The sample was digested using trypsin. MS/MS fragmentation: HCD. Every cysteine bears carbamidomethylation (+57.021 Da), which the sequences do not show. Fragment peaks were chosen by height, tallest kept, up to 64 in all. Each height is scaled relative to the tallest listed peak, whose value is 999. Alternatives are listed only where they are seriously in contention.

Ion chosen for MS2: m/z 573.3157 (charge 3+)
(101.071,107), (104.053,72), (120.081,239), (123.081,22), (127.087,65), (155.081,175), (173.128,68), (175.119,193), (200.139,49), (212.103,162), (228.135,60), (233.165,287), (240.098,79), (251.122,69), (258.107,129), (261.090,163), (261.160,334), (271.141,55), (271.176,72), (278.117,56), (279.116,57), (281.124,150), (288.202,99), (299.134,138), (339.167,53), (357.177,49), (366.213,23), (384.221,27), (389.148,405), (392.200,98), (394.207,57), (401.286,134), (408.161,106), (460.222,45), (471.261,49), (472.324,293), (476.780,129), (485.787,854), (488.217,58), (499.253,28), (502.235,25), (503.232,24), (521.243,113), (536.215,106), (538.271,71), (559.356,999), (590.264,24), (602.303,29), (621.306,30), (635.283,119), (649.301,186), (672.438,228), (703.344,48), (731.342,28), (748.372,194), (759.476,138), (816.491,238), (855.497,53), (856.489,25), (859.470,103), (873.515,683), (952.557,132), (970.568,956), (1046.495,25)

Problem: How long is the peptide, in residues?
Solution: 16 residues in total.

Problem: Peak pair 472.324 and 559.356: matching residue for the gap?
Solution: gap=87.032; residue=serine (S); residue mass=87.032

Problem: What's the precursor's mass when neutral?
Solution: The value is 1716.925 Da, the product of (m/z − 1.00728) and 3.

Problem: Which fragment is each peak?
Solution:
175.119  y1
288.202  y2
401.286  y3
472.324  y4
559.356  y5
672.438  y6
759.476  y7
816.491  y8
873.515  y9
970.568  y10
485.787  y10(2+)
261.160  b2
392.200  b3
521.243  b4
649.301  b5
748.372  b6
1046.495  b10
271.176  y2-17
855.497  y9-18
856.489  y9-17
952.557  y10-18
476.780  y10-18(2+)
503.232  b4-18
731.342  b6-17
233.165  a2
621.306  a5
859.470  parent(2+)
127.087  int PG-28
155.081  int PG
200.139  int QV-28
212.103  int PGG
228.135  int QV
240.098  int EQ-18
251.122  int FM-28
258.107  int EQ
261.090  int ME
279.116  int FM
299.134  int PGGS
339.167  int EQV-18
357.177  int EQV
389.148  int MEQ
408.161  int FME
488.217  int MEQV
499.253  int PGGSLS
536.215  int FMEQ
101.071  imm Q
104.053  imm M
120.081  imm F

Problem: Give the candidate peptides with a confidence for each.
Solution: {"IFMEQVPGGSLSALLR": 0.99}

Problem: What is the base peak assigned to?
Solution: Assignment for m/z 559.356: y5, i.e. the last 5 residues (SALLR), charge 1+.

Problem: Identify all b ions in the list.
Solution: b2, b3, b4, b5, b6 and b10.

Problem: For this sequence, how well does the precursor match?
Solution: Calculated m/z 573.3150 implies an error of +1.2 ppm.